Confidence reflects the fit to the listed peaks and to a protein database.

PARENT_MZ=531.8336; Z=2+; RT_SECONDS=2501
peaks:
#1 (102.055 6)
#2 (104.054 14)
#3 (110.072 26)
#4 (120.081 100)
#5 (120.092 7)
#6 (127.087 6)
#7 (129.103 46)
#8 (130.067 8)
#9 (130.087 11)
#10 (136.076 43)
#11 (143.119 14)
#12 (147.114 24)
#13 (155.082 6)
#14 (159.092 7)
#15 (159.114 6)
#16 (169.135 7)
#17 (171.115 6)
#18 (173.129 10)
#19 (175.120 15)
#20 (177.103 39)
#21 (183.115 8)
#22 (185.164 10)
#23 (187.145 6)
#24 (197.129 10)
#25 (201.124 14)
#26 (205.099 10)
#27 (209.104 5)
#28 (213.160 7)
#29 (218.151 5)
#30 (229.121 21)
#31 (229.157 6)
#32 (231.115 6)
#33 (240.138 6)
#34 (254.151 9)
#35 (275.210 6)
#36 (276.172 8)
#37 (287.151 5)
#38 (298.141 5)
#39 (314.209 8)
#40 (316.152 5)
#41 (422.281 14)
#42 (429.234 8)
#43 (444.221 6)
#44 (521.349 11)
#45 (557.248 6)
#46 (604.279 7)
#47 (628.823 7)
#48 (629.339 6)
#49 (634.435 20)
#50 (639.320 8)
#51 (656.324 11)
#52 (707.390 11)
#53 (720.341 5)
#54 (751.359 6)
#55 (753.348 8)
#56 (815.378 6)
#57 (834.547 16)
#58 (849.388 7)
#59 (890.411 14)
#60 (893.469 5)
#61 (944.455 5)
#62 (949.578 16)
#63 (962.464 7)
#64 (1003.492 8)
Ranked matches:
* IDSILVFKK [0.99]
Modifications: none
Chemical formula: C51H87N11O13
Calculated monoisotopic mass: 1061.6485 Da
Error: +3.9 ppm
Explained intensity: 42%
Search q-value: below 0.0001
Precursor neutral mass: 1061.653 Da
Order not fixed by the main ion series: none
Annotated peaks:
mz,ion
120.081,Imm-F
129.103,y1-H2O
130.087,y1-NH3
147.114,y1
201.124,a2
229.121,b2
275.210,y2
298.141,b3-H2O
314.209,internal-SIL
316.152,b3
422.281,y3
429.234,b4
521.349,y4
634.435,y5
834.547,y7
949.578,y8

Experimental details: Species: Saccharomyces cerevisiae. Digestion was done with trypsin. Fragmented by HCD.